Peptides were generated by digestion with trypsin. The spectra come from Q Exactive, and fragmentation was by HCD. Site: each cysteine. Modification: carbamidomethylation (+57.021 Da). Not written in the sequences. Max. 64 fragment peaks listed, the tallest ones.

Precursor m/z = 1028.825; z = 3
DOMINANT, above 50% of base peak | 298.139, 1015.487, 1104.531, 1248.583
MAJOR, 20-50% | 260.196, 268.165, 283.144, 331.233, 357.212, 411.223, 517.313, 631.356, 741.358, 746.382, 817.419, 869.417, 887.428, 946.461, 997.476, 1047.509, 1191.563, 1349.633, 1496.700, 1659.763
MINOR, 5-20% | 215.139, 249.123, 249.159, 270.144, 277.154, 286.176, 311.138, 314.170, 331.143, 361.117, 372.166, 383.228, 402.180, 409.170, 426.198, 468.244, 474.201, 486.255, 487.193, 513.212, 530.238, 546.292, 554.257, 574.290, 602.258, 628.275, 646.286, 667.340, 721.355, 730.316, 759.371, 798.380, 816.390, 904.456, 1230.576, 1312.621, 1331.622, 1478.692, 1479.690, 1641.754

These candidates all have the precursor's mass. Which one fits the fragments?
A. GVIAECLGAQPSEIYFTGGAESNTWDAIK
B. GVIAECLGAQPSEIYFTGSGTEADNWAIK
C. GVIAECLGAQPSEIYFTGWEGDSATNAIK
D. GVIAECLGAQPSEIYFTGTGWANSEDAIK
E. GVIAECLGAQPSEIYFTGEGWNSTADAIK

Best fit: B
Matched b and y ion counts: 8 for A, 15 for B, 8 for C, 8 for D and 8 for E.

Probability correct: 0.99
Peak labels: y(2) (260.196) | y(3) (331.233) | y(4) (517.313) | y(5) (631.356) | y(6) (746.382) | y(7) (817.419) | y(8) (946.461) | y(9) (1047.509) | y(10) (1104.531) | y(11) (1191.563) | y(12) (1248.583) | y(13) (1349.633) | y(14) (1496.700) | y(15) (1659.763) | b(13) (1312.621) | y(12)-H2O (1230.576) | y(13)-H2O (1331.622) | y(14)-H2O (1478.692) | y(15)-H2O (1641.754) | int(FT) (249.123) | int(IY-CO) (249.159) | int(IY) (277.154) | int(YF-CO) (283.144) | int(YF) (311.138) | int(IAE) (314.170) | int(CLG) (331.143) | int(AEC) (361.117) | int(NWA) (372.166) | int(CLGA) (402.180) | int(IAEC) (474.201) | int(ADNW) (487.193) | y(14)-H2O M+1 (1479.690)